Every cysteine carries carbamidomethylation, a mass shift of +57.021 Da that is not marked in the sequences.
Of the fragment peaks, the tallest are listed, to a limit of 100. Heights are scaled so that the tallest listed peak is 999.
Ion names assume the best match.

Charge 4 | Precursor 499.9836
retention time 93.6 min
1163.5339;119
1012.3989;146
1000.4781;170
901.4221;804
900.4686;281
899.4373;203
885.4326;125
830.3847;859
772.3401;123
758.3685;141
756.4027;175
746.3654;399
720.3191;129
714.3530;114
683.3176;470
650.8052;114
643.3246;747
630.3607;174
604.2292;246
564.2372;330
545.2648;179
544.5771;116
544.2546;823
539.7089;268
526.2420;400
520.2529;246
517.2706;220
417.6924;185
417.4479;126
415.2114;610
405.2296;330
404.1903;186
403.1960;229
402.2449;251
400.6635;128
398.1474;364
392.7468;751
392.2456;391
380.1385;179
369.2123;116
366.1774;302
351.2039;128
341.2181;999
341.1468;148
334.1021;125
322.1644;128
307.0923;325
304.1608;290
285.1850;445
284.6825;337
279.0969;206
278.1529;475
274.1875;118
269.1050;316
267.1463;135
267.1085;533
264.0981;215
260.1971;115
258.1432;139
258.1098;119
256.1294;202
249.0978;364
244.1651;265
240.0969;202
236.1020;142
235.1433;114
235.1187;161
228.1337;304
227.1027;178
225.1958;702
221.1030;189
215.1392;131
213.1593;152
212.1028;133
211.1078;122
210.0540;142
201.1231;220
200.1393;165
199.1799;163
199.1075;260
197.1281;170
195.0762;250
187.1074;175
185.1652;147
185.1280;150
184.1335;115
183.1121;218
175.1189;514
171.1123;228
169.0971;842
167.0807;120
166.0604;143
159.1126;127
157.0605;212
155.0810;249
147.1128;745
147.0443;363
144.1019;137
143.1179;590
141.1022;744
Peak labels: y1 (147.1128), y2 (278.1529), y3 (415.2114), y4 (544.2546), y5 (643.3246), y5 2+ (322.1644), y6 (756.4027), y8 (1000.4781), y9 (1163.5339), y10 2+ (650.8052), b2 (212.1028), b3 (341.1468), b7 2+ (417.6924), y4-H2O (526.2420), b2-NH3 (195.0762)
Rank 1: NPENIEHYDELVEHMK
Conf.: 0.99
Other candidates: n/a
Mods: none | Chemical formula: C86H129N23O30S | Theoretical neutral mass: 1995.8996 Da | Matched intensity: 19% | Taxon: Caenorhabditis elegans | Precursor neutral mass: 1995.905 Da | Order not shown by the fragments: N1-P2, N4-E6, D9-E10

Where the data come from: Species in the dataset: Caenorhabditis elegans and Homo sapiens. Digestion of the proteins employed trypsin. Measured on Q Exactive HF (HCD).